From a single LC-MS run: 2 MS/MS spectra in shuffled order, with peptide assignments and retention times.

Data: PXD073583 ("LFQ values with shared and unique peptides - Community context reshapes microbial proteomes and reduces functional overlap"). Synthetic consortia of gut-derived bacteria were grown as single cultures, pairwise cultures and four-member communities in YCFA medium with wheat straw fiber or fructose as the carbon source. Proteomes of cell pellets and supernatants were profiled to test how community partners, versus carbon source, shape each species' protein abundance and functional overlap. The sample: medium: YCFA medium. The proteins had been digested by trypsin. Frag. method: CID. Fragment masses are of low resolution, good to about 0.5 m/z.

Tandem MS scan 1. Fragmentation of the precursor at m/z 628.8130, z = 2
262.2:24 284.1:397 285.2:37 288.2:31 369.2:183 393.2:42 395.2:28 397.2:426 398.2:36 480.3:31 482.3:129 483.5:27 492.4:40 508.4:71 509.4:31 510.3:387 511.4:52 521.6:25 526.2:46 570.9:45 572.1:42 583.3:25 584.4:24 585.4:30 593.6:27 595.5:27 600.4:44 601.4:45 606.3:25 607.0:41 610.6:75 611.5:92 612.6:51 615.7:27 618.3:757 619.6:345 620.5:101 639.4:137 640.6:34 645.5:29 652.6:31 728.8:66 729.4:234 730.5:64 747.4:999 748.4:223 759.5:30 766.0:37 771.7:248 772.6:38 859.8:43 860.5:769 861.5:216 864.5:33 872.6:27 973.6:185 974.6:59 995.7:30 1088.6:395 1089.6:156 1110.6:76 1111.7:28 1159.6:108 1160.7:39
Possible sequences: {"PADLIEPQMDK": "99%"}
Marked peaks:
- y2, 262.2
- y3, 393.2
- y5, 618.3
- y6, 747.4
- y7, 860.5
- y8, 973.6
- y9, 1088.6
- y10, 1159.6
- b3, 284.1
- b4, 397.2
- b5, 510.3
- b6, 639.4
- b8, 864.5
- b9, 995.7
- b10, 1110.6
- y5-H2O, 600.4
- y5-NH3, 601.4
- y6-H2O, 729.4
- b5-H2O, 492.4
- a4, 369.2
- a5, 482.3
- a6, 611.5
- parent-H2O++, 619.6
- b4 isotope, 398.2
- b5 isotope, 511.4
- b6 isotope, 640.6
- y6-H2O isotope, 730.5
- y6 isotope, 748.4
- y7 isotope, 861.5
- y8 isotope, 974.6
- y9 isotope, 1089.6
- b10 isotope, 1111.7
- y10 isotope, 1160.7
RT (min): 41.6

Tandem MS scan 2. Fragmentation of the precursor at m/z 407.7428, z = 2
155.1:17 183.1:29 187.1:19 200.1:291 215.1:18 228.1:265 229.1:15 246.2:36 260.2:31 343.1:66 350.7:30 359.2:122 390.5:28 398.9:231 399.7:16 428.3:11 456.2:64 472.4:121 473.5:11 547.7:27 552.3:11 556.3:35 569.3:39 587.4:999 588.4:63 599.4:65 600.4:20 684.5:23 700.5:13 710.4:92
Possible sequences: {"NLDILAR": "99%"}
Marked peaks:
- y2, 246.2
- y3, 359.2
- y4, 472.4
- y5, 587.4
- y6++, 350.7
- b2, 228.1
- b3, 343.1
- b4, 456.2
- a2, 200.1
- parent-H2O++, 398.9
- y4 isotope, 473.5
- y5 isotope, 588.4
RT (min): 44.5